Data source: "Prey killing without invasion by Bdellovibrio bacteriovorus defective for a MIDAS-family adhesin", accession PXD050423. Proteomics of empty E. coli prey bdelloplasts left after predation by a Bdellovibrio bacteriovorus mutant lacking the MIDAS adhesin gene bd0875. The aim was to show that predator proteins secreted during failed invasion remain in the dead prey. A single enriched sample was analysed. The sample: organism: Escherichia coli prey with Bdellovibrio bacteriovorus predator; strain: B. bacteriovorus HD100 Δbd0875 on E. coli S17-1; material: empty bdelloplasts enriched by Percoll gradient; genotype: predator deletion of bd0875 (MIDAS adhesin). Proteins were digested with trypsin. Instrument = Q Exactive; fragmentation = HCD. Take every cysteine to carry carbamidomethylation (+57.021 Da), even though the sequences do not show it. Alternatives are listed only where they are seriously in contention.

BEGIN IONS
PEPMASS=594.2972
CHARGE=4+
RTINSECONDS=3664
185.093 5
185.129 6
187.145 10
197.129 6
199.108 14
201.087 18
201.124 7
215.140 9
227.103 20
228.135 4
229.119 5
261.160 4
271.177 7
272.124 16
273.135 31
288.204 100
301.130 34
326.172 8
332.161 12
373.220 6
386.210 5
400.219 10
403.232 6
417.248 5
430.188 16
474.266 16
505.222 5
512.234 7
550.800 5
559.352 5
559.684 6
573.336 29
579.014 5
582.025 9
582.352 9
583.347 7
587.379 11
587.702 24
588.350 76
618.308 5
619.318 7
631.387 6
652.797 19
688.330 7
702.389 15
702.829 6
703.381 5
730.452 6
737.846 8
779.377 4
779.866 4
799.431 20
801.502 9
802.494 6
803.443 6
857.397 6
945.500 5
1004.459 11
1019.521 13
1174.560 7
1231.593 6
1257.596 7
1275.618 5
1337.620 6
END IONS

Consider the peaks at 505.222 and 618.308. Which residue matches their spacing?
That is a gap of 113.086, so it matches leucine or isoleucine (L/I) (residue mass 113.084).

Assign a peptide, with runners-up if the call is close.
HYFGINWDRDVATPEVADIR, 0.99

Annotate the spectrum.
internal TP = 199.108, internal EV-CO = 201.124, internal PE = 227.103, internal IN = 228.135, internal EV = 229.119, y2-NH3+ = 271.177, a2+ = 273.135, y2+ = 288.204, b2+ = 301.130, internal PEV = 326.172, y3-NH3+ = 386.210, y7++ = 400.219, y3+ = 403.232, b3-H2O+ = 430.188, y4+ = 474.266, b4+ = 505.222, internal PEVAD = 512.234, y5+ = 573.336, b5+ = 618.308, b10++ = 652.797, y6+ = 702.389, b12++ = 737.846, b13-H2O++ = 779.377, b13-NH3++ = 779.866, y7+ = 799.431

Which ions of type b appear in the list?
b2, b4, b5, b10 and b12.

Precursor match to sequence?
m/z (calc) = 594.2948; error = +4.0 ppm.

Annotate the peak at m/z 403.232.
The signal at m/z 403.232 corresponds to y3+, namely the last 3 residues (DIR), charge 1+.